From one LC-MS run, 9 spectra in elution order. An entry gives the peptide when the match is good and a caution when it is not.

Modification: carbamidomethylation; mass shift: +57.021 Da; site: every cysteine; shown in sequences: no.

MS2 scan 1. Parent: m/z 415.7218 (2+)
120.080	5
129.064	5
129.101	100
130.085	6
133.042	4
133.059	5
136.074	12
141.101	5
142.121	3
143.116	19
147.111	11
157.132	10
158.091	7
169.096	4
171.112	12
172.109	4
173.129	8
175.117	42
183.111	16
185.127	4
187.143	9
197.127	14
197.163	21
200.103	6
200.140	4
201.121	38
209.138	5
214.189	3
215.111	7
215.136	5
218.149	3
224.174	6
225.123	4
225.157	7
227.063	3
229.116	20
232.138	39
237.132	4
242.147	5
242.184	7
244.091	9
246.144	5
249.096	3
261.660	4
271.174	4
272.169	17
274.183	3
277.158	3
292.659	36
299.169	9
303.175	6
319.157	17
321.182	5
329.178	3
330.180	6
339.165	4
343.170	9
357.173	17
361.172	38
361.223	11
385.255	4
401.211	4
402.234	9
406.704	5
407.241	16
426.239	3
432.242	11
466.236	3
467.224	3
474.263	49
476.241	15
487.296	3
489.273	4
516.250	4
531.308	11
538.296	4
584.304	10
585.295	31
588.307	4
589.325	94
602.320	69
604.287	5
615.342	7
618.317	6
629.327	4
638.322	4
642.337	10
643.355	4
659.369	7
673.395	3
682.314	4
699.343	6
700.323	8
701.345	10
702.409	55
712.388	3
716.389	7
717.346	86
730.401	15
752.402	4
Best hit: unidentified

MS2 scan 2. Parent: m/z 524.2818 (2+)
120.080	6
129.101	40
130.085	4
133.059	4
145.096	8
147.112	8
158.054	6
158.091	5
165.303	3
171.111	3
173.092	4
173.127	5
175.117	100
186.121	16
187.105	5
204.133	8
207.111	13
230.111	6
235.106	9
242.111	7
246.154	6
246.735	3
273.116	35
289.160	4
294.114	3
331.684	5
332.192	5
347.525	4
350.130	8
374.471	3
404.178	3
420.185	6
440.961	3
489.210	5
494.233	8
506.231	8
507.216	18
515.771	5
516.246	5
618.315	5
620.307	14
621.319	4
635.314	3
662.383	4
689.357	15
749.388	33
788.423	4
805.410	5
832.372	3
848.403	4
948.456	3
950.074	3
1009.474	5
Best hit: no confident match

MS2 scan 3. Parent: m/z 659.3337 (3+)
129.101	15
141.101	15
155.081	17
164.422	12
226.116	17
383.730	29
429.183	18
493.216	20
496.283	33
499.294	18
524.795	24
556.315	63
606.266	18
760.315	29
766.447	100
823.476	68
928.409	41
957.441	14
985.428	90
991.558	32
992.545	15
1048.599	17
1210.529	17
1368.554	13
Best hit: no peptide assigned

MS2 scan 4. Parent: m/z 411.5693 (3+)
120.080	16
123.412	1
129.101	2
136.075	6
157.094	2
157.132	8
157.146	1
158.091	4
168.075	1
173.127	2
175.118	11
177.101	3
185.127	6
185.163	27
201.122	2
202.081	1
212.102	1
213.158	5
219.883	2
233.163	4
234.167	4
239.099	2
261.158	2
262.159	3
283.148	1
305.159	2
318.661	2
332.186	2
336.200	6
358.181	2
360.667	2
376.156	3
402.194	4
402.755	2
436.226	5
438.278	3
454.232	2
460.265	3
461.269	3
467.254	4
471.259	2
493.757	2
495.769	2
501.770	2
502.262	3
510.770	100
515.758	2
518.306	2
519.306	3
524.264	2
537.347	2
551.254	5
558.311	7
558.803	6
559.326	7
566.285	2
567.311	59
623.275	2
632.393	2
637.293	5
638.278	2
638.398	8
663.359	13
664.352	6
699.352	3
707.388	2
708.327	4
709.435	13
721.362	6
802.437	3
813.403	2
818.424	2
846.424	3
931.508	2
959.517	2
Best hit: VLSNRPIMFR 0.85 / other 0.15
Intensity explained: 60%
Organism: Homo sapiens
Ions assigned:
* 120.080 = immonium F
* 158.091 = y1-17
* 173.127 = internal LS-28
* 175.118 = y1
* 185.163 = a2
* 201.122 = internal LS
* 202.081 = internal SN
* 213.158 = b2
* 305.159 = y2-17
* 332.186 = y5^2
* 358.181 = internal SNR
* 467.254 = y7^2
* 502.262 = y8-17^2
* 510.770 = y8^2
* 558.311 = y9-18^2
* 558.803 = y9-17^2
* 567.311 = y9^2
* 663.359 = y5
* 802.437 = y6-17

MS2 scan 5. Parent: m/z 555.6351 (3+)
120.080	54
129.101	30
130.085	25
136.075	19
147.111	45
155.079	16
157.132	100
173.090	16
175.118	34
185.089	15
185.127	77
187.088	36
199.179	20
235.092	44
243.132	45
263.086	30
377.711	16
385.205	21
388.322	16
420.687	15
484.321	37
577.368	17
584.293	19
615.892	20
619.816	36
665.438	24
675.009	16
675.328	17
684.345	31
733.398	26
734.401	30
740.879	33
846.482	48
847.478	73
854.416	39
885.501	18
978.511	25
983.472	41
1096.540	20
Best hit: no peptide assigned

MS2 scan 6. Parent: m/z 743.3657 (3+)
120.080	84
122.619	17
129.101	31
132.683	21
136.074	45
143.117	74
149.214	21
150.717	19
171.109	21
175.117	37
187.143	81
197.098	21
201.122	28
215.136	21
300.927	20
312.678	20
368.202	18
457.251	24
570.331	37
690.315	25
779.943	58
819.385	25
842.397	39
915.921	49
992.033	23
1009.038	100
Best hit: unassigned

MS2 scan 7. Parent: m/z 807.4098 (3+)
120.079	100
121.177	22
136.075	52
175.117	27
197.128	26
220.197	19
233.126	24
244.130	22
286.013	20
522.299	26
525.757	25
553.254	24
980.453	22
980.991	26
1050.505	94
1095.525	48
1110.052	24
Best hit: not identified

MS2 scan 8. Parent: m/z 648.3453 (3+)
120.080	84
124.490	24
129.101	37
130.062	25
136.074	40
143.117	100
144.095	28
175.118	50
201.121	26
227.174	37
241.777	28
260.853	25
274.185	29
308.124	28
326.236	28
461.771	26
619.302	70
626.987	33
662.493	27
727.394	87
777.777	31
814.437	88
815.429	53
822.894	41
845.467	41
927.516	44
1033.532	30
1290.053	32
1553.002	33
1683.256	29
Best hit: none found

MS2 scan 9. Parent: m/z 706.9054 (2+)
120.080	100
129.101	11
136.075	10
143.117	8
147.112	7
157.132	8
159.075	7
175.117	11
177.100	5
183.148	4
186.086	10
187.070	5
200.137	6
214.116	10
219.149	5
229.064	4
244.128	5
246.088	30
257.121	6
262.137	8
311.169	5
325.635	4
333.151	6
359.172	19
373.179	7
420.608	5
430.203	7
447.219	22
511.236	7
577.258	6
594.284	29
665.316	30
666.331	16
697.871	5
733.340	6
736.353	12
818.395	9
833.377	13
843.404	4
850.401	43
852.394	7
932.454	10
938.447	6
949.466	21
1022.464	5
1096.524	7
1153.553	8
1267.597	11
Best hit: none found

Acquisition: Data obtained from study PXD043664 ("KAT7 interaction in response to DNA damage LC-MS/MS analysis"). Sample origin: Homo sapiens. HCT116 treated with or without etoposide (40 µM, 8 h); KAT7 immunoprecipitated with a specific antibody, gel electrophoresis, digestion; EASY-nLC 1000 nanoLC, NSI, data-dependent MS/MS on Orbitrap; PSM FDR 1%. Sample details: strain: HCT116; material: cells, KAT7 immunoprecipitate; extract: anti-KAT7 immunoprecipitation. Peptides were generated by digestion with trypsin. For these measurements the instrument was Orbitrap Exploris 480 and fragmentation was done by HCD.